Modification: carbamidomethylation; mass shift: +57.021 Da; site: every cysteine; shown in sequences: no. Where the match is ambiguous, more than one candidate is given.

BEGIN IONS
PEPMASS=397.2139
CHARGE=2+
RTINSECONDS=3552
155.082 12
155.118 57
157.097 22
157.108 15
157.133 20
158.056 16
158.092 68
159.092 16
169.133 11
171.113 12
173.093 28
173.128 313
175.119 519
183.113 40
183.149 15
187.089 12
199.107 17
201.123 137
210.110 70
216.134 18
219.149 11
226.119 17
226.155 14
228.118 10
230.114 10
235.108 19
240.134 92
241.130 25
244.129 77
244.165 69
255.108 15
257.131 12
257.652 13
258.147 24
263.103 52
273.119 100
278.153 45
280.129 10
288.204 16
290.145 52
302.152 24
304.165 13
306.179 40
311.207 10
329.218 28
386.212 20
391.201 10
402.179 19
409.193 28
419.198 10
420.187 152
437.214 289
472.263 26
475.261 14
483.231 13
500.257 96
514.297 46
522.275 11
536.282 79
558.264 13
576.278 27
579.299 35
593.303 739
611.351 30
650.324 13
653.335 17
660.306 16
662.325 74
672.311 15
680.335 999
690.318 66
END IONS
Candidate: LSGVFDR
How sure: 99%
Alternative assignments: nothing close
Modifications: none
Chemical formula: C35H56N10O11
Mass error: +0.3 ppm
Intensity explained: 77%
Bonds covered: 6 of 6
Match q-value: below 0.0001
Protein match: Signal recognition particle protein (ffh, Q5LNF9)
Position in protein: 9-15
Observed mass: 792.413 Da
Order not shown by the fragments: none
Marked peaks:
680.335  y6
593.303  y5
175.119  y1
173.128  a2
437.214  y3
420.187  y3-NH3
201.123  b2
273.119  y2-NH3
240.134  b3-H2O
536.282  y4
244.129  int(SGV)
662.325  y6-H2O
158.092  y1-NH3
290.145  y2
263.103  int(FD)
183.113  b2-H2O
576.278  y5-NH3
258.147  b3
157.097  int(GV)
235.108  int(FD-CO)
226.119  int(SGV-H2O)
157.108  y1-H2O
304.165  int(GVF)
Another precursor seems to contribute: TRQNLGLMMK, 3+, precursor 397.88. Ions: y2 278.153, b3 386.212, y3 409.193, b4 500.257, y4 522.275, y5 579.299

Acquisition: Species listed for the study: Alteromonas macleodii and Ruegeria pomeroyi DSS-3. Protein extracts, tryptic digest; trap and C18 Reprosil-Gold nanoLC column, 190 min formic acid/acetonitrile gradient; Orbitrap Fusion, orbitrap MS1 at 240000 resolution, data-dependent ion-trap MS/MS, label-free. Sample details: strain: DSS-3; material: cells; medium: acetate. The proteins had been digested by trypsin. Acquisition was done on Orbitrap Fusion.